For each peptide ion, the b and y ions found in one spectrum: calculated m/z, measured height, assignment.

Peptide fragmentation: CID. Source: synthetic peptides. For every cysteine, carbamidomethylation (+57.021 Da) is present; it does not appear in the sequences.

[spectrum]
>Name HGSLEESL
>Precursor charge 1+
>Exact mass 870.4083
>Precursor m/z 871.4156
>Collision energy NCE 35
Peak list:
282.12:60 [b3], 348.18:20 [y3],
395.20:160 [b4], 477.22:20 [y4],
524.25:470 [b5], 590.30:30 [y5],
653.29:1000 [b6], 677.34:60 [y6],
734.36:90 [y7], 740.32:700 [b7]

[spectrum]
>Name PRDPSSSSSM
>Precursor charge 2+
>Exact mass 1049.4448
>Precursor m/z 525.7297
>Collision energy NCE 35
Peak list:
150.06:85 [y1], 237.09:746 [y2],
254.16:356 [b2], 277.14:34 [b5 2+],
320.66:34 [b6 2+], 324.12:136 [y3],
364.17:68 [b7 2+], 369.19:475 [b3],
407.69:153 [b8 2+], 411.15:237 [y4],
451.20:661 [b9 2+], 466.24:51 [b4],
477.20:51 [y9 2+], 553.27:288 [b5],
585.22:17 [y6], 640.30:559 [b6],
682.27:390 [y7], 727.34:627 [b7],
797.30:1000 [y8], 814.37:864 [b8],
901.40:525 [b9]

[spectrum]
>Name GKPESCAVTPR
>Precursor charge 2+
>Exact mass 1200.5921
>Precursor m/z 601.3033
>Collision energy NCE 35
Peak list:
186.12:40 [b2], 272.17:30 [y2],
373.22:80 [y3], 472.29:20 [y4],
499.25:60 [b5], 508.75:1000 [y9 2+],
543.32:30 [y5], 703.36:30 [y6],
790.39:110 [y7], 829.39:50 [b8],
919.43:30 [y8], 930.43:30 [b9],
1016.48:370 [y9]

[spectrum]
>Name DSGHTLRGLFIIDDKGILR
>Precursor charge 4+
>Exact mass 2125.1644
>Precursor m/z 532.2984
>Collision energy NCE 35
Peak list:
175.12:30 [y1], 288.20:40 [y2],
293.71:140 [y5 2+], 351.22:760 [y6 2+],
384.19:20 [b7 2+], 397.15:40 [b4],
401.29:40 [y3], 408.73:30 [y7 2+],
412.70:10 [b8 2+], 437.58:10 [b12 3+],
458.31:610 [y4], 465.27:80 [y8 2+],
469.25:80 [b9 2+], 475.92:20 [b13 3+],
498.19:40 [b5], 505.97:50 [y13 3+],
514.26:60 [b14 3+], 521.82:50 [y9 2+],
542.78:220 [b10 2+], 543.67:70 [y14 3+],
575.97:10 [b16 3+], 577.35:100 [y15 3+],
586.40:60 [y5], 595.35:50 [y10 2+],
599.32:190 [b11 2+], 611.28:30 [b6],
623.04:80 [y16 3+], 642.04:540 [y17 3+],
651.89:30 [y11 2+], 655.86:100 [b12 2+],
671.05:40 [y18 3+], 680.40:40 [y12 2+],
701.43:30 [y6], 713.38:1000 [b13 2+],
770.89:190 [b14 2+], 816.46:50 [y7],
929.54:20 [y8], 937.48:30 [b9],
1084.55:20 [b10]